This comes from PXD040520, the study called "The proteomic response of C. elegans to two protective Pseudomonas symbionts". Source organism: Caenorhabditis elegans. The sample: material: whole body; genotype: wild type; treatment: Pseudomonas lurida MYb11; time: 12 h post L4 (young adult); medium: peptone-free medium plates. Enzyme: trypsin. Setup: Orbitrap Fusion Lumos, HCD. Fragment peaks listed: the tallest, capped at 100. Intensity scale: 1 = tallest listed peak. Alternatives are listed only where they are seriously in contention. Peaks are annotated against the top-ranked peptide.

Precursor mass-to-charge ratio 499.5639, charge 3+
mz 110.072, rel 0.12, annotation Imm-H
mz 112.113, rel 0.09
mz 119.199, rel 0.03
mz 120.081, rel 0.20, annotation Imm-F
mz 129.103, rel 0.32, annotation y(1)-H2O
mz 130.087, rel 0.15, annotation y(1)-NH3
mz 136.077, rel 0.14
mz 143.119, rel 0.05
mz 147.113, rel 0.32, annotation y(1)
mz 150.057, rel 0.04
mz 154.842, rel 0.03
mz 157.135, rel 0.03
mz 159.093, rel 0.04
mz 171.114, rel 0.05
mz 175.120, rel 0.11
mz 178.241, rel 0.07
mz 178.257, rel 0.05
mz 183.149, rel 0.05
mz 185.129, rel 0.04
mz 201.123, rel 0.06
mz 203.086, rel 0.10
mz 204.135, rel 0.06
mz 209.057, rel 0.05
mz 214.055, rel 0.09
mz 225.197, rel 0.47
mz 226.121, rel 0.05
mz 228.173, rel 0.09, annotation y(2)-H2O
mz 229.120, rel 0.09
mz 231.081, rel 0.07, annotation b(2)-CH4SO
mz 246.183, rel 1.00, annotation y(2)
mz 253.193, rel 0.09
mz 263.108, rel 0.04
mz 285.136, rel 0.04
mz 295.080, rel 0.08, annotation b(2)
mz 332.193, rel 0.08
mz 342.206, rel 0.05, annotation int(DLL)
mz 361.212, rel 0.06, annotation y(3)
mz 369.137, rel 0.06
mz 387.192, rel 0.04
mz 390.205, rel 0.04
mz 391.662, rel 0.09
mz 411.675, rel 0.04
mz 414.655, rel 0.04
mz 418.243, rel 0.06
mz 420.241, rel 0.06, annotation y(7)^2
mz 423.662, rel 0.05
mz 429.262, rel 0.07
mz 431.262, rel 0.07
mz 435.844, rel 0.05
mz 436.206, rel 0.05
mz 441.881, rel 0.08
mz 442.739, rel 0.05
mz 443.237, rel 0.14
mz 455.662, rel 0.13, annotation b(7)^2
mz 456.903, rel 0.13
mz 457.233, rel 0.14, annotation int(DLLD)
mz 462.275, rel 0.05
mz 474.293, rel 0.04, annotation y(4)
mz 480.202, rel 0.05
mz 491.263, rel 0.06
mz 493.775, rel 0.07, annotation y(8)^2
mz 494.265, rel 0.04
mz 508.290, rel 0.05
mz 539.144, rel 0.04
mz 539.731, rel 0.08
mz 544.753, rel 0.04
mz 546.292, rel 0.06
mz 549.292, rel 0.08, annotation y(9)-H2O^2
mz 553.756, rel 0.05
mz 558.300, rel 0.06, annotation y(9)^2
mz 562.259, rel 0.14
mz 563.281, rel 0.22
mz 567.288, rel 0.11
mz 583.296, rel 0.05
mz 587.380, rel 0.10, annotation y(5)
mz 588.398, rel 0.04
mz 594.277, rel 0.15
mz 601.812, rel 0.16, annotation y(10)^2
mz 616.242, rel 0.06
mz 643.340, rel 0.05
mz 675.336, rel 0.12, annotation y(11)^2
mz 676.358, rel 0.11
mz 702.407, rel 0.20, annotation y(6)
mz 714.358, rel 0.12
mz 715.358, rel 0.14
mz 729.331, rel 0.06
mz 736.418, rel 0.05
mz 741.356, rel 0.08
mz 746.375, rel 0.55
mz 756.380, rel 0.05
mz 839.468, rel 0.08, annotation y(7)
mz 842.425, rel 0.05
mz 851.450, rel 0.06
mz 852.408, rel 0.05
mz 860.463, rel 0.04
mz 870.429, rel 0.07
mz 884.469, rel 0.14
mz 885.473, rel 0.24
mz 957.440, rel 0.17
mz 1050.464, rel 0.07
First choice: M[Oxidation]M[Oxidation]SEFHDLLDVK
Conf.: near certain, 99%
Modifications: oxidation on M1 and oxidation on M2 | Theoretical neutral mass: 1495.6687 Da | Bond coverage: 11 of 11 | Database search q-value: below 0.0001 | Protein: Lamin-1 (lmn-1, Q21443) | Order not fixed by the main ion series: none